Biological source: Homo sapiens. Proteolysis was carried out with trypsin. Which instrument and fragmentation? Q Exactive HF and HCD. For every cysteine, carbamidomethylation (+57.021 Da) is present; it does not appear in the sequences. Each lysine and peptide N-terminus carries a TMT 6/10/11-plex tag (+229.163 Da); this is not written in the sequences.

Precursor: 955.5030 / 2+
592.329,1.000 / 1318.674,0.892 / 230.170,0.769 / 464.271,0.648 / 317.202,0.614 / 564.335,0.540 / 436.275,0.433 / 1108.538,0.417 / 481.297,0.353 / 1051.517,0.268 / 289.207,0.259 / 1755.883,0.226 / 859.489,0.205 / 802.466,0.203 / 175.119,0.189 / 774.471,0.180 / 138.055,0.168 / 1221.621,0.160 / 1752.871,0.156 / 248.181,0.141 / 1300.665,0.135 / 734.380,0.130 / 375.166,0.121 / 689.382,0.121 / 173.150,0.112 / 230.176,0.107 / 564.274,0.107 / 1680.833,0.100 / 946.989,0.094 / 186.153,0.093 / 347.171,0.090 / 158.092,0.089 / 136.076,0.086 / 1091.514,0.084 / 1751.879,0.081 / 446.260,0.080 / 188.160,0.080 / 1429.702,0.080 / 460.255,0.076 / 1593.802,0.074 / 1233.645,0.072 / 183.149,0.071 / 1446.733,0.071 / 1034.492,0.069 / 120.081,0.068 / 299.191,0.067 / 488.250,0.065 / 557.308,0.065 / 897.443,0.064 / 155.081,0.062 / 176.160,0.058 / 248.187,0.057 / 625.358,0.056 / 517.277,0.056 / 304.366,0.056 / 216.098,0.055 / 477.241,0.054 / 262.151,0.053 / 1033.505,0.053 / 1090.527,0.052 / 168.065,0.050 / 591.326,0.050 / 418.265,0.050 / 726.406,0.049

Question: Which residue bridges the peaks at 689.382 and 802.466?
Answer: The separation is 113.084, consistent with leucine or isoleucine (L/I) at residue mass 113.084.

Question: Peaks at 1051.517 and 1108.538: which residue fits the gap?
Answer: The two peaks differ by 57.021; this matches glycine (G), residue mass 57.021.

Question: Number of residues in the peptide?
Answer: 16 amino acid residues.

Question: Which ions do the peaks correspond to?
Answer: 120.081 [F immonium], 136.076 [Y immonium], 155.081 [int. GP], 158.092 [y1-NH3], 175.119 [y1], 216.098 [int. SQ], 230.170 [whole tag], 262.151 [y2], 289.207 [a1], 317.202 [b1], 375.166 [int. GPGY], 436.275 [a2], 446.260 [b2-H2O], 464.271 [b2], 477.241 [y4], 488.250 [int. PGYGI], 564.274 [y5], 564.335 [a3], 592.329 [b3], 689.382 [b4], 734.380 [y7], 774.471 [a5], 802.466 [b5], 859.489 [b6], 897.443 [y8], 946.989 [prec-NH3²⁺], 1033.505 [y10-H2O], 1034.492 [y10-NH3], 1051.517 [y10], 1090.527 [y11-H2O], 1091.514 [y11-NH3], 1108.538 [y11], 1221.621 [y12], 1233.645 [b10], 1300.665 [y13-H2O], 1318.674 [y13], 1429.702 [y14-NH3], 1446.733 [y14], 1593.802 [y15]

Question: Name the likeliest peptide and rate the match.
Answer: SFQPLGPGYGISQSSR
Reliability: 0.99

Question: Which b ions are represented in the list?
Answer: b1, b2, b3, b4, b5, b6 and b10.

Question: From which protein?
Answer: Isoform 3 of CLIP-associating protein 2 (CLASP2, O75122-3), residues 779 to 794.

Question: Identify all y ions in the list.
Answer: y1, y2, y4, y5, y7, y8, y10, y11, y12, y13, y14 and y15.